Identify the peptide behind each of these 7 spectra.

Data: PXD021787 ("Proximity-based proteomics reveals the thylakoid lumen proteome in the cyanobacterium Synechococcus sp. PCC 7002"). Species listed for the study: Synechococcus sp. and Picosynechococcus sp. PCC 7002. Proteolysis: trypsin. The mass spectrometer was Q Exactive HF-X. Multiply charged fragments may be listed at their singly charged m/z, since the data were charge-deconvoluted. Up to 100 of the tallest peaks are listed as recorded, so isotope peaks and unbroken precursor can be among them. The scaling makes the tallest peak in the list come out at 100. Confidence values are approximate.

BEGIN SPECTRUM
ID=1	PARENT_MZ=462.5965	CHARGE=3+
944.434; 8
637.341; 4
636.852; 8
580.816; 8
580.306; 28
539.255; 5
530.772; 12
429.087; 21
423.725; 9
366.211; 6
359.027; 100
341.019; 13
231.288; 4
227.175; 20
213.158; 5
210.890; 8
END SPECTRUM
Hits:
1) ILVVDDEASIRR (0.90)
Calculated monoisotopic mass: 1384.7674 Da
Error: +0.2 ppm
Cleavages seen: 5 of 11
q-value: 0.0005
Peak annotations: 227.175: b2+, 366.211: y6++, 423.725: y7++, 530.772: y9++, 580.306: y10++, 636.852: y11++, 944.434: y8-NH3+

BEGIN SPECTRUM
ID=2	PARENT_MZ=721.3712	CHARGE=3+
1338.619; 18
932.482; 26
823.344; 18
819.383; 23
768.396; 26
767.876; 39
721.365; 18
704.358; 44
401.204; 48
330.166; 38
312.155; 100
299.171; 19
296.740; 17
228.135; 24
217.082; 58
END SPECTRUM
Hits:
1) DTIALNPVYDKLDEKNGEK (0.90)
Calculated monoisotopic mass: 2161.0903 Da
Error: +0.7 ppm
Cleavages seen: 5 of 18
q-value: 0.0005
Peak annotations: 217.082: b2+, 228.135: internal LN, 299.171: internal ALN, 312.155: b3-H2O+, 330.166: b3+, 401.204: b4+, 704.358: y6+, 819.383: y7+

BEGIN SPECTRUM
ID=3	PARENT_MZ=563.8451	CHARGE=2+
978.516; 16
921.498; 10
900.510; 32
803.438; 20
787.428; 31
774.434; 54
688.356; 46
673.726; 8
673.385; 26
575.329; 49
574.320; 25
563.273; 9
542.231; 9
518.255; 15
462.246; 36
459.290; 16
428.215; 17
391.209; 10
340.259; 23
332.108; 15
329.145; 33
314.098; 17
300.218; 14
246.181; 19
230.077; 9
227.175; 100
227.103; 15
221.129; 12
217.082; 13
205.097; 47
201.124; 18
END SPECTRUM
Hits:
1) LLLVGLGNAEK (0.90)
Calculated monoisotopic mass: 1125.6758 Da
Error: -0.1 ppm
Cleavages seen: 4 of 10
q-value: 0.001
Peak annotations: 227.175: b2+, 340.259: b3+, 518.255: y5+, 688.356: y7+, 787.428: y8+, 900.510: y9+

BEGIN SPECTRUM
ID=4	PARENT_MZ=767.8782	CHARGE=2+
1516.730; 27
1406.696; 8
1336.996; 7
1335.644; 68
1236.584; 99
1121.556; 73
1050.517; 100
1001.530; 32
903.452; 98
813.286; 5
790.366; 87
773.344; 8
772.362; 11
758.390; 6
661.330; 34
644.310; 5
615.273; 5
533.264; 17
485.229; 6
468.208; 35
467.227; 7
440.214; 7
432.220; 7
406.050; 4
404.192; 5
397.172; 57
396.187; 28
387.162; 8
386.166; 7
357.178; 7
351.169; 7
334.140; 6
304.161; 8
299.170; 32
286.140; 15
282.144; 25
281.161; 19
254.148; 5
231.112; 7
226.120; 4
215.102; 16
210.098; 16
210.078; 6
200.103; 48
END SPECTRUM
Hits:
1) QAVDAFIEQTQER (0.99)
Calculated monoisotopic mass: 1533.7423 Da
Error: -0.3 ppm
Cleavages seen: 11 of 12
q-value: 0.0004
Peak annotations: 200.103: b2+, 215.102: internal VD, 281.161: b3-H2O+, 282.144: b3-NH3+, 286.140: internal AVD, 299.170: b3+, 304.161: y2+, 334.140: internal DAF, 357.178: internal AVDA, 396.187: b4-H2O+, 397.172: b4-NH3+, 432.220: y3+, 467.227: b5-H2O+, 468.208: b5-NH3+, 485.229: b5+, 533.264: y4+, 615.273: b6-NH3+, 661.330: y5+, 772.362: y6-H2O+, 773.344: y6-NH3+, 790.366: y6+, 903.452: y7+, 1050.517: y8+, 1121.556: y9+, 1236.584: y10+, 1335.644: y11+, 1406.696: y12+

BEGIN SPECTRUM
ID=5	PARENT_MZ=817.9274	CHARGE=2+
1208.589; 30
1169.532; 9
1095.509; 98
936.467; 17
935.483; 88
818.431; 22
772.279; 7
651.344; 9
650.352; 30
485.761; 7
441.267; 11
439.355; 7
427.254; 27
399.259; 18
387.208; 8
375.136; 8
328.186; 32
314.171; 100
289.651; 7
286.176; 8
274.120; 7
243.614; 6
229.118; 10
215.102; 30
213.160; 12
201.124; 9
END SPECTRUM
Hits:
1) VDVLIC[+57.0215]PTSPSTAFK (0.90)
Calculated monoisotopic mass: 1633.8385 Da
Error: +1.0 ppm
Cleavages seen: 6 of 14
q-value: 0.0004
Peak annotations: 213.160: internal VL, 215.102: b2+, 274.120: internal IC[+57.0215], 286.176: a3+, 314.171: b3+, 328.186: internal DVL, 387.208: internal LIC[+57.0215], 399.259: a4+, 427.254: b4+, 441.267: internal DVLI, 650.352: y6+, 935.483: y9+, 1095.509: y10+, 1208.589: y11+

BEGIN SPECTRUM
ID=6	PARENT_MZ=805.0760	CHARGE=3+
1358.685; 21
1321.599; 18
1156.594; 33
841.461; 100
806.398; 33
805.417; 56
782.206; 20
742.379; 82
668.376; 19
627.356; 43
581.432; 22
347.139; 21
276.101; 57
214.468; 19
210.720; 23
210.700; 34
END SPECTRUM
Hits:
1) M[+15.9949]QAVERPVQTTDSLVDTTIHR (0.90)
Calculated monoisotopic mass: 2412.2067 Da
Error: -0.2 ppm
Cleavages seen: 7 of 20
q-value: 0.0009
Peak annotations: 276.101: b2+, 347.139: b3+, 627.356: y5+, 742.379: y6+, 841.461: y7+, 1156.594: b10+, 1358.685: y12+

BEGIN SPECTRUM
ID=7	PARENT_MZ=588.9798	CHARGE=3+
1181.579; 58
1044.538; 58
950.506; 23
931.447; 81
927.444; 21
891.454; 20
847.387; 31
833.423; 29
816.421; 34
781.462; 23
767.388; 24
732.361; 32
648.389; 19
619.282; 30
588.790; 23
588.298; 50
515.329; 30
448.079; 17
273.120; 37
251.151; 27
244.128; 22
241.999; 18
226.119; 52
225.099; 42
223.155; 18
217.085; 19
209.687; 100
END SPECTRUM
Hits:
1) VSGGAVLHIDEGDLVQR (0.90)
Calculated monoisotopic mass: 1763.9166 Da
Error: +0.5 ppm
Cleavages seen: 7 of 16
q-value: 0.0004
Peak annotations: 223.155: internal LH-CO, 226.119: b3-H2O+, 244.128: b3+, 251.151: internal LH, 273.120: internal SGGA, 515.329: y4+, 816.421: y7+, 833.423: y16++, 931.447: y8+, 1044.538: y9+, 1181.579: y10+